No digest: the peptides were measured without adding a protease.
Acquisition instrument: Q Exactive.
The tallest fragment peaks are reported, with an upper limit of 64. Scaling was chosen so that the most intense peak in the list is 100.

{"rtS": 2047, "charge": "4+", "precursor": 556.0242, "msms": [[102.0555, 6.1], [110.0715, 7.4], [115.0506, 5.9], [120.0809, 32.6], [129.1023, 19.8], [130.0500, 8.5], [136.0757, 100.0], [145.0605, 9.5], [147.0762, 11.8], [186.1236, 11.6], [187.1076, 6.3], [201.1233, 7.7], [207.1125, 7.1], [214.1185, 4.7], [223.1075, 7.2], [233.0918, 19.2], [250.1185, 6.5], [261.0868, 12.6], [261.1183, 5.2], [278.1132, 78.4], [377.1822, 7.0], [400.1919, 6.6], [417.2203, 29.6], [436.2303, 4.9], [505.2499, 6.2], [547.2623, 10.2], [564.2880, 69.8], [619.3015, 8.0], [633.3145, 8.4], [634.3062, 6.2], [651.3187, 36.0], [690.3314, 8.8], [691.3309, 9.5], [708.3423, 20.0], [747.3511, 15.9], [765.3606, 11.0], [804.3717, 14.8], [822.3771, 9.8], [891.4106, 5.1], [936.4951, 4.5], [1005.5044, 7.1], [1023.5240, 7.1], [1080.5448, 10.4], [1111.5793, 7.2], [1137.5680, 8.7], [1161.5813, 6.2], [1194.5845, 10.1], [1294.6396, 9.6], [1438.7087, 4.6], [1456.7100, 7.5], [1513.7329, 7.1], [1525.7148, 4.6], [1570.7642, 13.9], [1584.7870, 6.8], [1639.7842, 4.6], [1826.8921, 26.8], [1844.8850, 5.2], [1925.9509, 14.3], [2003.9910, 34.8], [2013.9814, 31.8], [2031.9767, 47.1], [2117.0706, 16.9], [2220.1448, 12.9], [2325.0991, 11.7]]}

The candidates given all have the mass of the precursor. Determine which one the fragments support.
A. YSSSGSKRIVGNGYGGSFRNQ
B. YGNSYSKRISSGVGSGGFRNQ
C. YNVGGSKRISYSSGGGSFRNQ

C, YNVGGSKRISYSSGGGSFRNQ. For the b and y ions, the match counts are 11 for A, 8 for B and 15 for C.

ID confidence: 99%
Annotation: 115.0506 internal GG | 120.0809 immonium F | 130.0500 y1-NH3 | 136.0757 immonium Y | 145.0605 internal GS | 147.0762 y1 | 186.1236 internal NV-CO | 201.1233 internal IS | 214.1185 internal NV | 250.1185 a2 | 261.0868 b2-NH3 | 261.1183 y2 | 278.1132 b2 | 377.1822 b3 | 400.1919 y3-NH3 | 417.2203 y3 | 505.2499 b15(3+) | 547.2623 y4-NH3 | 564.2880 y4 | 633.3145 y5-H2O | 651.3187 y5 | 690.3314 y6-H2O | 708.3423 y6 | 747.3511 y7-H2O | 765.3606 y7 | 804.3717 y8-H2O | 822.3771 y8 | 891.4106 y9-H2O | 1294.6396 b12-H2O | 1438.7087 b14-H2O | 1456.7100 b14 | 1513.7329 b15 | 1570.7642 b16 | 1639.7842 b17-H2O | 1826.8921 y18-H2O | 1844.8850 y18 | 1925.9509 y19-H2O